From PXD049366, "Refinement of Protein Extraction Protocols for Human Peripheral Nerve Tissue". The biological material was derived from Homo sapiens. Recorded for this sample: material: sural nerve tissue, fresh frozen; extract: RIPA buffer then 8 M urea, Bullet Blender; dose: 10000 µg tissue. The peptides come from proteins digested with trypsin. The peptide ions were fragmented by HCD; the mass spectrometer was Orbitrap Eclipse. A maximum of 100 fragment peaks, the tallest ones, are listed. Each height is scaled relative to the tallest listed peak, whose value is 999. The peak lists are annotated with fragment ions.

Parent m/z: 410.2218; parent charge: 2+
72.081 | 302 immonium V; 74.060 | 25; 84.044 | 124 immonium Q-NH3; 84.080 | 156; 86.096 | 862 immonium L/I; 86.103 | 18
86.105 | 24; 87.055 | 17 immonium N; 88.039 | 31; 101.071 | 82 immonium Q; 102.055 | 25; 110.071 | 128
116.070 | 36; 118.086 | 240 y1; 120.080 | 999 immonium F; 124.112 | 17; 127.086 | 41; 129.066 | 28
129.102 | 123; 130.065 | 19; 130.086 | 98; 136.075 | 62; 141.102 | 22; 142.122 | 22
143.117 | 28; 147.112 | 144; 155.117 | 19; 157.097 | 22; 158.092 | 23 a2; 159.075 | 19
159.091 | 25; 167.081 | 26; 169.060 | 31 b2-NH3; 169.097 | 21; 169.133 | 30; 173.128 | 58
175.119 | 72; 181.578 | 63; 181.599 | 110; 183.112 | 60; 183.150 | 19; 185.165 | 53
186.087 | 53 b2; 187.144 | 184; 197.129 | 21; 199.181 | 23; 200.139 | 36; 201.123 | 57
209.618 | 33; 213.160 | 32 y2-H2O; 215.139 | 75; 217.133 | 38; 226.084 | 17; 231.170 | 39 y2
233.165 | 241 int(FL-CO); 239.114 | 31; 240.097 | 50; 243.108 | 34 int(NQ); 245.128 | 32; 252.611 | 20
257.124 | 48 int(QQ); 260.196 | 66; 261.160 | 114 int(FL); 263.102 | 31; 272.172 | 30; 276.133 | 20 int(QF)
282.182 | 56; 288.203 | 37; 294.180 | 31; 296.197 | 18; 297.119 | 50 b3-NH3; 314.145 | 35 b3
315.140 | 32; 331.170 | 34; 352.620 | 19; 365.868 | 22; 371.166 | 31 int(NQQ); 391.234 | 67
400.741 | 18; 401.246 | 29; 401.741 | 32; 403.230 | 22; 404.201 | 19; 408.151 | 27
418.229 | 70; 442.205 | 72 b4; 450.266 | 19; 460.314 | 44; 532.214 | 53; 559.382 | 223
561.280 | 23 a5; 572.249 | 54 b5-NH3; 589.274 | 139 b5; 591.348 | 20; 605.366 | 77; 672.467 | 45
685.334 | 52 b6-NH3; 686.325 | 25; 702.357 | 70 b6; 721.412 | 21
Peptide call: ANQQFLV
P(correct): 35%
Also possible: something else (65%)